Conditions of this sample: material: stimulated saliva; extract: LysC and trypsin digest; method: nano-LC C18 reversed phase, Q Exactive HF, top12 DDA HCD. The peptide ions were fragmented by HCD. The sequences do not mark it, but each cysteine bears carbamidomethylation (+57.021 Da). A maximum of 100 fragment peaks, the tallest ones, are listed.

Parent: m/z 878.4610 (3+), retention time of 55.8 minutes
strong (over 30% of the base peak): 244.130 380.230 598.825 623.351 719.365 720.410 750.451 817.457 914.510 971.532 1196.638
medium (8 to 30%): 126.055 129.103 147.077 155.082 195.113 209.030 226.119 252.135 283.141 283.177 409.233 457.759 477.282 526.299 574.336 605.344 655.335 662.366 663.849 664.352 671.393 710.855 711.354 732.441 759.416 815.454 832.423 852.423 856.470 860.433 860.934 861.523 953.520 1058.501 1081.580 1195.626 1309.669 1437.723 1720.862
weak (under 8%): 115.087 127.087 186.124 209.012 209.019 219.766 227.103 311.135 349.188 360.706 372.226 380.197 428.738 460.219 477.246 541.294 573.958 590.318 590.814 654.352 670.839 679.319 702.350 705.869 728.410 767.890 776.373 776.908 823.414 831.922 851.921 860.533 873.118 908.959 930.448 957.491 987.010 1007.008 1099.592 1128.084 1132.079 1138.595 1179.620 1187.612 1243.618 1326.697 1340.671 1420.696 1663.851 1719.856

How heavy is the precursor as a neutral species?
2632.361 Da, found by subtracting 1.00728 from the m/z and multiplying the difference by 3.

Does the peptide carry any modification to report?
Nope.

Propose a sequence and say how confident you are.
PPGQPKNGGQPPPGQPKGPPPPPGQPK (90%)

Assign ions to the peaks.
372.226 → y3
526.299 → y5
623.351 → y6
720.410 → y7
360.706 → y7 2+
817.457 → y8
409.233 → y8 2+
914.510 → y9
457.759 → y9 2+
971.532 → y10
195.113 → b2
252.135 → b3
380.197 → b4
477.246 → b5
605.344 → b6
1309.669 → b14
655.335 → b14 2+
1437.723 → b15
719.365 → b15 2+
767.890 → b16 2+
1195.626 → b25 2+
129.103 → y1-H2O
460.219 → b5-NH3
702.350 → b7-NH3
1420.696 → b15-NH3
710.855 → b15-NH3 2+
283.141 → int PGQ
283.177 → int PKG
349.188 → int PPPG
380.230 → int PKGP
477.282 → int PKGPP
574.336 → int PKGPPP
711.354 → b15-NH3 2+ iso1

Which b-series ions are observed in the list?
b2, b3, b4, b5, b6, b14, b15, b16 and b25.

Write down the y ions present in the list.
y3, y5, y6, y7, y8, y9 and y10.

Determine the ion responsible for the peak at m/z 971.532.
The peak at m/z 971.532 is assigned to y10, which represents the last 10 residues (GPPPPPGQPK), charge 1+.

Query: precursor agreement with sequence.
Compared with the calculated m/z (878.4697), the error amounts to -10.0 ppm.